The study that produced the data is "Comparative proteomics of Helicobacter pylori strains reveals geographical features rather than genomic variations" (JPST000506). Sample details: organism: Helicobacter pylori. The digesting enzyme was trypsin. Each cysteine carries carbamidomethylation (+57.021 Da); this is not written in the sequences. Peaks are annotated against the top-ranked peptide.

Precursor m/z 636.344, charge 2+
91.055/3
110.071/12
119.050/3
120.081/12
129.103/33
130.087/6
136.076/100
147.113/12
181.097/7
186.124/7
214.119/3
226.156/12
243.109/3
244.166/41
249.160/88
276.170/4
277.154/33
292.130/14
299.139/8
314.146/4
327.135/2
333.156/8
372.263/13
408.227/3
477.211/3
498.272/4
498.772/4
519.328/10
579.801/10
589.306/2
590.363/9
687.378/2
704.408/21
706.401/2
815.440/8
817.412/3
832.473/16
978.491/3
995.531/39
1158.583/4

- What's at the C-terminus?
  Lysine, symbol K.

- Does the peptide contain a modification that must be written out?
  The answer is no.

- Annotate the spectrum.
  147.113 = y1; 244.166 = y2; 372.263 = y3; 519.328 = y4; 590.363 = y5; 704.408 = y6; 832.473 = y7; 995.531 = y8; 498.272 = y8++; 1158.583 = y9; 579.801 = y9++; 277.154 = b2; 129.103 = y1-H2O; 130.087 = y1-NH3; 226.156 = y2-H2O; 687.378 = y6-NH3; 815.440 = y7-NH3; 408.227 = y7-NH3++; 978.491 = y8-NH3; 249.160 = a2; 243.109 = int QN; 276.170 = int FK; 292.130 = int YQ; 299.139 = int YY-CO; 314.146 = int QNA; 327.135 = int YY; 333.156 = int NAF; 477.211 = int YQNA; 120.081 = imm(F); 136.076 = imm(Y); 498.772 = y8++ isotope

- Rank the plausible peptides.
  IYYQNAFKPK - secure